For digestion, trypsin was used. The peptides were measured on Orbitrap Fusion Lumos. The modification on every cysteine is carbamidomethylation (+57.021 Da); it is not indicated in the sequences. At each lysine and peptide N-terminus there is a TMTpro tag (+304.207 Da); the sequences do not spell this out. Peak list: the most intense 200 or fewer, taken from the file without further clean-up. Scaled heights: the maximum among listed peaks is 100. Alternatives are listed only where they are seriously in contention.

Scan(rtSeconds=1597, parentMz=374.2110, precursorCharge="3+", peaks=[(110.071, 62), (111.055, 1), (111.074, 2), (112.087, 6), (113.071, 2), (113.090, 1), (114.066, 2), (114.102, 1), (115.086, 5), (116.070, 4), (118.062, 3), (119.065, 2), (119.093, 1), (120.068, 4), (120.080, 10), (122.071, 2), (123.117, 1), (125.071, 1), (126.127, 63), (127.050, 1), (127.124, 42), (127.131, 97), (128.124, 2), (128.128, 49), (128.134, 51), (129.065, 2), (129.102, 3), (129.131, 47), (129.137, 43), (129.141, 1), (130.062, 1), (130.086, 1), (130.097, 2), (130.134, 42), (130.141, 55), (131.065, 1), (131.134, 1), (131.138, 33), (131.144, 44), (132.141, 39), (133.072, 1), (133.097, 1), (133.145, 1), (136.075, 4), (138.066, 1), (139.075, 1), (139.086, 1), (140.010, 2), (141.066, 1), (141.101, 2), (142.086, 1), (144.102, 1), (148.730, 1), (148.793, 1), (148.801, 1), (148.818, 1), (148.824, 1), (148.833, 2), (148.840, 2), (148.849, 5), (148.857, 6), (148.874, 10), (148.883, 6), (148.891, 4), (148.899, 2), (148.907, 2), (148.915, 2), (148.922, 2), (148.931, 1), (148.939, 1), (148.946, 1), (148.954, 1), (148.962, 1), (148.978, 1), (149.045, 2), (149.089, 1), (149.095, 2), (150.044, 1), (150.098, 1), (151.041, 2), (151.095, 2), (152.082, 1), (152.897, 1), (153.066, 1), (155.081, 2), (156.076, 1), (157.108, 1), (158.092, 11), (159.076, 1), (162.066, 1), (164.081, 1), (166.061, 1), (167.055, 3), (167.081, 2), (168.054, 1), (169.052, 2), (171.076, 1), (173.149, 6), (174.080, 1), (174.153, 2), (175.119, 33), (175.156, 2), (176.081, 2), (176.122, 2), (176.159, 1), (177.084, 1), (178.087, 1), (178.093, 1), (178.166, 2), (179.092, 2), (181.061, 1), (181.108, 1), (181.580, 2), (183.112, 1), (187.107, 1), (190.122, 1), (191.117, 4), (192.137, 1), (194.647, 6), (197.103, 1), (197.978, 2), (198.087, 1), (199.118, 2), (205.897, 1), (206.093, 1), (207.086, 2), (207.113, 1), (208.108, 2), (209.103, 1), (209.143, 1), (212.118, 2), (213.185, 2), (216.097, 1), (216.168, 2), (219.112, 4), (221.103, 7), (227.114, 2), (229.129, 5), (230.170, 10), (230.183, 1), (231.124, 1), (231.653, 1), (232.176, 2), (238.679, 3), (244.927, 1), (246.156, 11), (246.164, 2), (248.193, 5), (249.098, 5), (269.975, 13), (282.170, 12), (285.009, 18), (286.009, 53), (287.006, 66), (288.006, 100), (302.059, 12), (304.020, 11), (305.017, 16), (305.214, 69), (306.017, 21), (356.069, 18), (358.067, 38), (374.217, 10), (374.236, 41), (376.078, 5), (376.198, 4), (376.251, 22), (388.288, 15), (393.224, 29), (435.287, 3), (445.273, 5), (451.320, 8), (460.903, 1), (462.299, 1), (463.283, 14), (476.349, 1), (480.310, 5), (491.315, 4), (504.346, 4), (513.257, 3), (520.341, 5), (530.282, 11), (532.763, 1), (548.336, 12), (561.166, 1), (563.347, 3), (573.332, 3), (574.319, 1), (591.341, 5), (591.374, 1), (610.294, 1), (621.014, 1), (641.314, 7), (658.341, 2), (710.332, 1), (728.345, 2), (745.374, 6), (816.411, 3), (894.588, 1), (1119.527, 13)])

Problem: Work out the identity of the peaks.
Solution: 175.119 y1 +R | 246.156 y2 +A | 393.224 y3 +F | 530.282 y4 +H | 658.341 y5 +Q | 745.374 y6 +S | 376.251 b1 +A | 463.283 b2 +S | 591.341 b3 +Q | 157.108 y1-H2O | 158.092 y1-NH3 | 229.129 y2-NH3 | 376.198 y3-NH3 | 513.257 y4-NH3 | 641.314 y5-NH3 | 728.345 y6-NH3 | 445.273 b2-H2O | 573.332 b3-H2O | 574.319 b3-NH3 | 435.287 a2 | 563.347 a3 | 110.071 immonium H | 112.087 immonium R-NH3 | 120.080 immonium F | 305.214 whole tag | 126.127 tag reporter | 127.124 tag reporter | 127.131 tag reporter | 128.124 tag reporter | 128.128 tag reporter | 128.134 tag reporter | 129.131 tag reporter | 129.137 tag reporter | 129.141 tag reporter | 130.134 tag reporter | 130.141 tag reporter | 131.134 tag reporter | 131.138 tag reporter | 131.144 tag reporter | 132.141 tag reporter | 133.145 tag reporter | 111.074 immonium H isotope | 113.090 immonium R-NH3 isotope | 176.122 y1 isotope

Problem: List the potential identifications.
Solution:
* ASQHFAR, probability 99%

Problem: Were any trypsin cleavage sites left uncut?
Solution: Zero missed sites.

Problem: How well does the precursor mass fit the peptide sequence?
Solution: Theory gives m/z 374.2109; the error is then +0.2 ppm.

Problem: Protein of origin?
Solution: Collagen alpha-3(VI) chain (Col6a3, E9PWQ3), residues 2654 to 2660.